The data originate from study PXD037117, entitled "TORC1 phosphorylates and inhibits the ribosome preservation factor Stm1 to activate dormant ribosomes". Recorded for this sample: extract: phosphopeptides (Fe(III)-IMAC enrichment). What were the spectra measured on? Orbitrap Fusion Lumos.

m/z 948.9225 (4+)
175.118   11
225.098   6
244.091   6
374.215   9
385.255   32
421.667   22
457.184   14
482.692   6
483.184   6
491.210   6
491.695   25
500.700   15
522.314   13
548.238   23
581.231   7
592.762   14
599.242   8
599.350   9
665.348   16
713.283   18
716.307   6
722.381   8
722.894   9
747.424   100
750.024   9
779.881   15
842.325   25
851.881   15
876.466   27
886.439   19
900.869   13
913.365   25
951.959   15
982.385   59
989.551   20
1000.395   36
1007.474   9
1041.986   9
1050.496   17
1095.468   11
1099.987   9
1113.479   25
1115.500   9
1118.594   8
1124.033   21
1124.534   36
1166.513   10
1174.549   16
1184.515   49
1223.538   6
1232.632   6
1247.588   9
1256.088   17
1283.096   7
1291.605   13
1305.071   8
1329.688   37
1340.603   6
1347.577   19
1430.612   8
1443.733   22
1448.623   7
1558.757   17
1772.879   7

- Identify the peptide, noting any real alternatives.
  HSADSTNEASLAYTFS(+79.97)QMNVDNPNELEPQHPLR (secure)

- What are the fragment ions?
  175.118 y1
385.255 y3
522.314 y4
747.424 y6
374.215 y6++
876.466 y7
989.551 y8
1118.594 y9
1232.632 y10
1329.688 y11
665.348 y11++
1443.733 y12
1558.757 y13
779.881 y13++
886.439 y15++
951.959 y16++
1223.538 y20++
1305.071 y21++
1340.603 y22++
1166.513 y30+++
225.098 b2
599.242 b6
713.283 b7
842.325 b8
421.667 b8++
913.365 b9
457.184 b9++
1000.395 b10
500.700 b10++
1113.479 b11
1184.515 b12
592.762 b12++
1347.577 b13
1448.623 b14
1007.474 y17-NH3++
1050.496 y18-H3PO4++
1124.033 y19-H3PO4++
1174.549 y20-H3PO4++
1256.088 y21-H3PO4++
1291.605 y22-H3PO4++
581.231 b6-H2O
982.385 b10-H2O
491.695 b10-H2O++
1095.468 b11-H2O
548.238 b11-H2O++
1430.612 b14-H2O
716.307 b14-NH3++
244.091 int(NE)
1124.534 y19-H3PO4++ isotope